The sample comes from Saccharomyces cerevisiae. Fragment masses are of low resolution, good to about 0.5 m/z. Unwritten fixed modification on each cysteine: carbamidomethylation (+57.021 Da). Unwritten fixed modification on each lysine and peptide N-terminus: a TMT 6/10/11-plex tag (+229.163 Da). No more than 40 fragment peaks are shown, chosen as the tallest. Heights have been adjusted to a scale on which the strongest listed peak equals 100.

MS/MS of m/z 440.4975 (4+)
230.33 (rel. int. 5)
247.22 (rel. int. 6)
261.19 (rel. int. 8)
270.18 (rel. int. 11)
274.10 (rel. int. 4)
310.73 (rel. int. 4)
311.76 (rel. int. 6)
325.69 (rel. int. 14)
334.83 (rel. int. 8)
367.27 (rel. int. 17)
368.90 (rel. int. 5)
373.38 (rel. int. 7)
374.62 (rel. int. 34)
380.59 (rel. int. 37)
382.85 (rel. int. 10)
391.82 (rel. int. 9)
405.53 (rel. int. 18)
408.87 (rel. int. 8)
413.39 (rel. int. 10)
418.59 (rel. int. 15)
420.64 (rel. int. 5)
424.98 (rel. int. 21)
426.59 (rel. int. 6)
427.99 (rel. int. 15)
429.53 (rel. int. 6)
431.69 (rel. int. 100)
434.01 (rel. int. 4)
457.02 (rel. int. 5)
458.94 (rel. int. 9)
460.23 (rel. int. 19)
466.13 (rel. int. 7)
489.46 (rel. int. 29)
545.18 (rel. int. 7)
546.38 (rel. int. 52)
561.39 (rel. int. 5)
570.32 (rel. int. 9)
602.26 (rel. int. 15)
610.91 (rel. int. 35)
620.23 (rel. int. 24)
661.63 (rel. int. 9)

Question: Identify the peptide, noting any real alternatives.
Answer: HATENKCSVVR (99%)

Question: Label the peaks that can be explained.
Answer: 270.18: b3^2, 274.10: y2, 310.73: y5^2, 334.83: b4^2, 367.27: b1, 373.38: y3, 380.59: b6^3, 382.85: b5-H2O^2, 391.82: b5^2, 460.23: y4, 489.46: y6^2, 546.38: y7^2, 570.32: b6^2, 610.91: y8^2, 620.23: y5, 661.63: y9^2